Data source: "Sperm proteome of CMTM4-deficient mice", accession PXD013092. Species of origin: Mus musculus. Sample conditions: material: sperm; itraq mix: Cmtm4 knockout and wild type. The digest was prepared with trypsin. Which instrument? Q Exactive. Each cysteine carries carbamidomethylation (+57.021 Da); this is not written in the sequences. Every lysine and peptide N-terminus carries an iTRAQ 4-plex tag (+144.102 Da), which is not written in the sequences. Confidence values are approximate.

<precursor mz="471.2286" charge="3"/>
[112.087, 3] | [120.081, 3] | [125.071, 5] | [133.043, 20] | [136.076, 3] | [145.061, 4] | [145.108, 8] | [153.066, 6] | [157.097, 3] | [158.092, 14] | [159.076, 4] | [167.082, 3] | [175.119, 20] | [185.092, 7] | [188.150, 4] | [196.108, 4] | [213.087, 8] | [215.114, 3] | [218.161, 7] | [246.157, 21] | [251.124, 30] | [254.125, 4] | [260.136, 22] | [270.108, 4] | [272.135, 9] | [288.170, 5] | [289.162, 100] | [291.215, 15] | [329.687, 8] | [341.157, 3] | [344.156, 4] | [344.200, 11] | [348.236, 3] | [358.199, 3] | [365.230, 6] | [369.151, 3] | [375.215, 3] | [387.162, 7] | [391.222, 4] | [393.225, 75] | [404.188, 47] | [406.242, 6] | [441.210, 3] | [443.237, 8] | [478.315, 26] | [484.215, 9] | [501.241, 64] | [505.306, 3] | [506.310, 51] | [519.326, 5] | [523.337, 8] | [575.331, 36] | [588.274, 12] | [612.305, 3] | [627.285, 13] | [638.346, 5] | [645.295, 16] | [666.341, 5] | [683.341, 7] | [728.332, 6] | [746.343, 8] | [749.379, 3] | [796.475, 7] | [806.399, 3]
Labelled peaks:
175.12: y1
289.16: y3
404.19: y4
501.24: y5
251.12: y5(2+)
588.27: y6
645.30: y7
746.34: y8
246.16: b1
393.23: b2
506.31: b3
666.34: b4
158.09: y1-NH3
215.11: y2-NH3
272.14: y3-NH3
387.16: y4-NH3
484.22: y5-NH3
627.29: y7-H2O
728.33: y8-H2O
375.22: b2-H2O
749.38: b5-H2O
806.40: b6-H2O
218.16: a1
365.23: a2
478.32: a3
638.35: a4
145.06: internal GS
157.10: internal SP-CO
159.08: internal TG
167.08: internal SP-H2O
185.09: internal SP
213.09: internal PD
270.11: internal PDG
112.09: imm R-NH3
120.08: imm F
133.04: imm C(cam)
145.11: intact tag
Match: TFLCTGSPDGGR
P(correct): 99%
Close rivals: nothing close
Modifications: only the fixed ones | Error: -3.1 ppm | Cleavages seen: 10 of 11 | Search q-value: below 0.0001 | Species: Mus musculus | Neutral mass: 1410.664 Da